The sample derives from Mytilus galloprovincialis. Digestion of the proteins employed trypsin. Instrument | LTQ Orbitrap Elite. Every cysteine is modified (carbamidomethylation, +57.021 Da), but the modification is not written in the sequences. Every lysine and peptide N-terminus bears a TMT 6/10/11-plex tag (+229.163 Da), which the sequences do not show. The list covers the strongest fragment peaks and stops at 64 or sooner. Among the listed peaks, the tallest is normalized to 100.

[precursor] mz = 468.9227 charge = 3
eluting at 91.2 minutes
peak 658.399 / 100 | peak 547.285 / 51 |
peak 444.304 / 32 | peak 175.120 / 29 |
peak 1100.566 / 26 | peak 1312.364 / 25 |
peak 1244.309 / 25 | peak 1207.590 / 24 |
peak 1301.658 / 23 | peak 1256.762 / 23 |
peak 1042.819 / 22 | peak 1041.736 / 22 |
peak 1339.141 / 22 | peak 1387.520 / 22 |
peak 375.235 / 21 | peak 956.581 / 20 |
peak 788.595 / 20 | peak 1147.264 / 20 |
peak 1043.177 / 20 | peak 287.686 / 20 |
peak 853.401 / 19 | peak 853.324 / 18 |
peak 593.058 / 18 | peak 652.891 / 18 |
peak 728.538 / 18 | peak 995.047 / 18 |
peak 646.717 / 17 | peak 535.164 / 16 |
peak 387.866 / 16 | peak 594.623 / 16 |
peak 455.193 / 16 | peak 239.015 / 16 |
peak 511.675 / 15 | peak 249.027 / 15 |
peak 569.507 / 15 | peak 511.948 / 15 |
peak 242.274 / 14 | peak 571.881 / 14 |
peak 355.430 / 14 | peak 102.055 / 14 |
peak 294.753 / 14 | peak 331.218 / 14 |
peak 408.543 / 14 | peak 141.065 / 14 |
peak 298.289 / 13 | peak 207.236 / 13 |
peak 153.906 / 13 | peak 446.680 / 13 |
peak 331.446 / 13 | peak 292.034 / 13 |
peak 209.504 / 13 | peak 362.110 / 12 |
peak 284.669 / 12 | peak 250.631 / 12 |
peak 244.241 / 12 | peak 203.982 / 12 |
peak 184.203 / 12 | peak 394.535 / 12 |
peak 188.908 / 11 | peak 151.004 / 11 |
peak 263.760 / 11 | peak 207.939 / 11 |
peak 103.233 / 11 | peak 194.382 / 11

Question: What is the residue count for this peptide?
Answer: Residues: 11.

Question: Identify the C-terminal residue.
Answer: Arginine, symbol R.

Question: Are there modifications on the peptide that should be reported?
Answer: No modifications to list.

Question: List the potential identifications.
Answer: TIVDAEGDVTR, probability 0.98

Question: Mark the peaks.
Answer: 658.399 [b4], 547.285 [y5], 444.304 [b2], 175.120 [y1], 375.235 [y3], 102.055 [immonium E], 331.218 [b1]

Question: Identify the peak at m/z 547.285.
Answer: m/z: 547.285 | Ion: y5 | Description: the last 5 residues (GDVTR), charge 1+